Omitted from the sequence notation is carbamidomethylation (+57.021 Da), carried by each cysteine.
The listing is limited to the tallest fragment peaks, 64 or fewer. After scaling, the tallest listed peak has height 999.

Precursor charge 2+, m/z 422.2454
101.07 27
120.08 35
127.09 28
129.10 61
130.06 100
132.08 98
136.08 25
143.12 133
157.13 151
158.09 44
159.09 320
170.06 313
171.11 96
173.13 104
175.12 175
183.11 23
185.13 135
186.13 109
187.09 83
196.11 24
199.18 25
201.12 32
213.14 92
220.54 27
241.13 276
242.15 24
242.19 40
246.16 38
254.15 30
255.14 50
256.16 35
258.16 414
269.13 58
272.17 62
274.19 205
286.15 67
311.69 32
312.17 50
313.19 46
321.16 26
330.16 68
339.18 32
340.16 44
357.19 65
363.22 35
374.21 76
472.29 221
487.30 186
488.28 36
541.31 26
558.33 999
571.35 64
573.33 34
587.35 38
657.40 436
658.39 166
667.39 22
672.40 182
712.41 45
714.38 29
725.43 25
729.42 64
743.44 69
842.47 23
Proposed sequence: WVAALAGR - 80%
Precursor neutral mass: 842.476 Da
Fragment annotation:
internal VA-CO	143.12
internal AL-CO	157.13
y_1-NH3	158.09
Imm-W	159.09
internal VA	171.11
y_1	175.12
internal AL	185.13
internal VAA	242.15
internal AAL	256.16
a_2	258.16
b_2	286.15
internal ALAG	313.19
b_3-H2O	339.18
b_3	357.19
y_5	487.30
b_5	541.31
y_6	558.33
y_7	657.40

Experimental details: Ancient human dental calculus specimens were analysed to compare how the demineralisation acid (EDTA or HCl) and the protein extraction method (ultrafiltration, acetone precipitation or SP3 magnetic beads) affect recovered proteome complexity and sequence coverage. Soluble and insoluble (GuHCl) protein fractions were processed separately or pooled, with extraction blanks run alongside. The proteins were cleaved with trypsin.